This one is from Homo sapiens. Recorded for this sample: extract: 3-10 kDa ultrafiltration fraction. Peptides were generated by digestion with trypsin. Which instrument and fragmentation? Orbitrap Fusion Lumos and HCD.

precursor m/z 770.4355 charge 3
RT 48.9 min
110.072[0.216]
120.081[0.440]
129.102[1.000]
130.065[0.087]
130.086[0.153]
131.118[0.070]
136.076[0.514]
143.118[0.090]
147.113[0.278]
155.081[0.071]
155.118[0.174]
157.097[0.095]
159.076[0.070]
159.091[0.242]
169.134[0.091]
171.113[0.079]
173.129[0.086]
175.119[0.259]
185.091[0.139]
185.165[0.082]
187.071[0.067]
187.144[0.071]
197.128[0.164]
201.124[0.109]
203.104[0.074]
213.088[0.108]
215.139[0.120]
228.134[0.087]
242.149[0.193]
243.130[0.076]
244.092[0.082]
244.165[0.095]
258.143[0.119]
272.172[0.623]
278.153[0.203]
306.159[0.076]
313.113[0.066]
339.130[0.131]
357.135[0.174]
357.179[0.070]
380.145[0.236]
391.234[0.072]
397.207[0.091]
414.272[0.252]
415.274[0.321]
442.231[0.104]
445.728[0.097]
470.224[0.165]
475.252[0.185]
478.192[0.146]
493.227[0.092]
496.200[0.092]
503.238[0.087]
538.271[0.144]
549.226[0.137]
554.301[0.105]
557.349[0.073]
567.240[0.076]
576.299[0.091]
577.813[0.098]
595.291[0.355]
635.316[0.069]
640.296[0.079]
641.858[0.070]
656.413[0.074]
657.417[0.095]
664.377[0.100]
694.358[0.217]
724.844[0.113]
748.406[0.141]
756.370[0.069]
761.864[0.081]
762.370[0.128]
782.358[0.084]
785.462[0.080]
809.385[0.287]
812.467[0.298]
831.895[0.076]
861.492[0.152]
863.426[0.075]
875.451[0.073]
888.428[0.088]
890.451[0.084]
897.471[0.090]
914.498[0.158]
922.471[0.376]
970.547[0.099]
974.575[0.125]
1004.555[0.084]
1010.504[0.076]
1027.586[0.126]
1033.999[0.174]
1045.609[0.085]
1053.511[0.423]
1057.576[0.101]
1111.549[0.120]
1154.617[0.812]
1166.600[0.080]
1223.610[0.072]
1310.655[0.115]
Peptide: not identified
Measured neutral mass: 2308.285 Da